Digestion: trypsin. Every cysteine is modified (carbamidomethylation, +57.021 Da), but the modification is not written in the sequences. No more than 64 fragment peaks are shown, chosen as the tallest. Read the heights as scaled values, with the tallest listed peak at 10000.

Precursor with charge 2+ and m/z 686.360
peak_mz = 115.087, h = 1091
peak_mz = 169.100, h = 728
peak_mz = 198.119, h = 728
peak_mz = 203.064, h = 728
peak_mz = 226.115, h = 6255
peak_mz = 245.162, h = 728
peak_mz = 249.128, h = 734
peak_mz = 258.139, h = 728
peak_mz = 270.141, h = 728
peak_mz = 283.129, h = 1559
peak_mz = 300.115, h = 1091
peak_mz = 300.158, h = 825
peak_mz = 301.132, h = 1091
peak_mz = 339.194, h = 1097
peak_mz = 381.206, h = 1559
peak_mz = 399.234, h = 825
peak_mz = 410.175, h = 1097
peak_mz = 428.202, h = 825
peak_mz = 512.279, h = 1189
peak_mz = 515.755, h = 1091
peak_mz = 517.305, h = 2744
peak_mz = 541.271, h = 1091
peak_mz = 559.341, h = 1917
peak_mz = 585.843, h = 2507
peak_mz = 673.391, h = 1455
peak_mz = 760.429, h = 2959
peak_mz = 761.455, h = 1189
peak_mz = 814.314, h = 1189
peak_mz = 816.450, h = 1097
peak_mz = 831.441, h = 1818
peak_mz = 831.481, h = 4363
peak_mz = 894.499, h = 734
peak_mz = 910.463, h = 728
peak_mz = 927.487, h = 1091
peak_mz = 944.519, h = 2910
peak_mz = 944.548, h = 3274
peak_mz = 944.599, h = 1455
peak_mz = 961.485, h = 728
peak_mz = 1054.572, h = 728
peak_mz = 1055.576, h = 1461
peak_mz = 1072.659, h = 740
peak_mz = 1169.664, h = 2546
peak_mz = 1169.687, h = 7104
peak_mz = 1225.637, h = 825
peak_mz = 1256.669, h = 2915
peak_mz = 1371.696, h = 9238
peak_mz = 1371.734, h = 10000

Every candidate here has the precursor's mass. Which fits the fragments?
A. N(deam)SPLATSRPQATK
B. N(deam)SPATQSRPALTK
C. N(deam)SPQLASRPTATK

Answer C: N(deam)SPQLASRPTATK. Matches among the b and y ions: 4 for A, 4 for B and 10 for C.

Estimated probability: 0.95
Identified fragments:
831.481,y8
944.548,y9
760.429,y7
517.305,y5
1169.664,y11
1055.576,y10-NH3
673.391,y6
410.175,b4-H2O
300.115,b3
541.271,b5
1225.637,b12
203.064,b2